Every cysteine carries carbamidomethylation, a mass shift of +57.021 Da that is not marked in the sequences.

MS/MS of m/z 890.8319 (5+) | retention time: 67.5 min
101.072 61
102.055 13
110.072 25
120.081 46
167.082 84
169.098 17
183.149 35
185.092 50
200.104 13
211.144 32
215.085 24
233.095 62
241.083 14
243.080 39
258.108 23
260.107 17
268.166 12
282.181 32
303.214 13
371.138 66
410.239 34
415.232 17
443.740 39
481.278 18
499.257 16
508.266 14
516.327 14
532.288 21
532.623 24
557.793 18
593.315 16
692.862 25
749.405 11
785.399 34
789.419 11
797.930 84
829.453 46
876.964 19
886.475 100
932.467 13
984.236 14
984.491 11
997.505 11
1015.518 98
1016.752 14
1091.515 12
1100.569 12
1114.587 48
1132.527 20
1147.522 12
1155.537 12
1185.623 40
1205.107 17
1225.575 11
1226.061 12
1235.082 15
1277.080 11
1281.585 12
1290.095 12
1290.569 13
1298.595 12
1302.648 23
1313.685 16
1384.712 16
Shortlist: {"EMQENDASMRDVVFNYLHATAFQGTPLAQAVEGPSENVRK": "probable"}
Calculated monoisotopic mass: 4449.1118 Da | Precursor mass error: +2.5 ppm | Backbone bonds with an ion: 13 of 39 | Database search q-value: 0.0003 | Source protein: Cytochrome b-c1 complex subunit 1, mitochondrial (UQCRC1, P31930) | Location: 171-210 | Species: Homo sapiens
Marked peaks:
101.072 61 imm Q
102.055 13 a1
110.072 25 imm H
120.081 46 imm F
167.082 84 PS-H2O internal
169.098 17 ?
183.149 35 PL-CO internal
185.092 50 PS internal
200.104 13 AQ internal
211.144 32 PL internal
215.085 24 ?
233.095 62 a2
241.083 14 ?
243.080 39 b2-H2O
258.108 23 QE internal
260.107 17 MQ internal
268.166 12 ?
282.181 32 PLA internal
303.214 13 y2
371.138 66 b3-H2O
410.239 34 PLAQ internal
415.232 17 y7++
443.740 39 y8++
481.278 18 PLAQA internal
499.257 16 y9-H2O++
508.266 14 y9++
516.327 14 y4
532.288 21 y15+++
532.623 24 y15+++ isotope
557.793 18 y10++
593.315 16 y11++
692.862 25 y13++
749.405 11 y14++
785.399 34 ?
789.419 11 y15-NH3++
797.930 84 y15++
829.453 46 y7
876.964 19 y17++
886.475 100 y8
932.467 13 ?
984.236 14 ?
984.491 11 ?
997.505 11 y9-H2O
1015.518 98 y9
1016.752 14 ?
1091.515 12 ?
1100.569 12 y21++
1114.587 48 y10
1132.527 20 ?
1147.522 12 ?
1155.537 12 ?
1185.623 40 y11
1205.107 17 ?
1225.575 11 ?
1226.061 12 ?
1235.082 15 ?
1277.080 11 ?
1281.585 12 ?
1290.095 12 ?
1290.569 13 ?
1298.595 12 ?
1302.648 23 ?
1313.685 16 y12
1384.712 16 y13

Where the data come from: Sample source (organism): Homo sapiens. Conditions of this sample: run type: fraction series; material: kidney cortex biopsy, pooled; fraction: gel slice 14. Digestion of the proteins employed trypsin. Data were collected on Q Exactive HF.